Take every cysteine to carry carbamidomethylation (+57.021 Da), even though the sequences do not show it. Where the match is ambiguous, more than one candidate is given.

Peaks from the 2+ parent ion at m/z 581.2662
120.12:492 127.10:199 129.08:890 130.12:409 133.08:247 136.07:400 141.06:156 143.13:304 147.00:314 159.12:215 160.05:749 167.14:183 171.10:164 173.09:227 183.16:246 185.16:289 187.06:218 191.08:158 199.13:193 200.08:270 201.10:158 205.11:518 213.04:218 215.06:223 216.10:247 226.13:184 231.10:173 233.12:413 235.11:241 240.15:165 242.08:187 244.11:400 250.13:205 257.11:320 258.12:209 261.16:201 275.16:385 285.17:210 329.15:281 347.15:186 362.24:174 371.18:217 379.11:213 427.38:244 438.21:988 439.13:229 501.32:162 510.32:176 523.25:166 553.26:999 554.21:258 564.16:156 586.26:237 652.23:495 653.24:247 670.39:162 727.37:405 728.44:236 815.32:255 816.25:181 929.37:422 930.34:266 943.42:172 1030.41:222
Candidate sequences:
1) MTNYVN(deam)YGAK | 0.99
Modifications: deamidation on N6
Molecular formula: C51H76N12O17S
Calculated monoisotopic mass: 1160.5172 Da
Share of listed intensity explained: 46%
Bonds covered: 8 of 9
Measured neutral mass: 1160.518 Da
Residues the ladder does not order: G8-A9
Peak identities:
* 129.08 = y1-H2O
* 136.07 = imm Y
* 147.00 = y1
* 200.08 = y2-H2O
* 205.11 = a2
* 215.06 = b2-H2O
* 233.12 = b2
* 257.11 = y3-H2O
* 275.16 = y3
* 329.15 = b3-H2O
* 347.15 = b3
* 438.21 = y4
* 439.13 = y4 M+1
* 553.26 = y5
* 554.21 = y5 M+1
* 652.23 = y6
* 653.24 = y6 M+1
* 815.32 = y7
* 929.37 = y8
* 930.34 = y8 M+1
* 1030.41 = y9

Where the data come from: The sample was sourced from Plasmodium berghei anka. Fragments were measured at unit resolution, so match them within 0.5 m/z.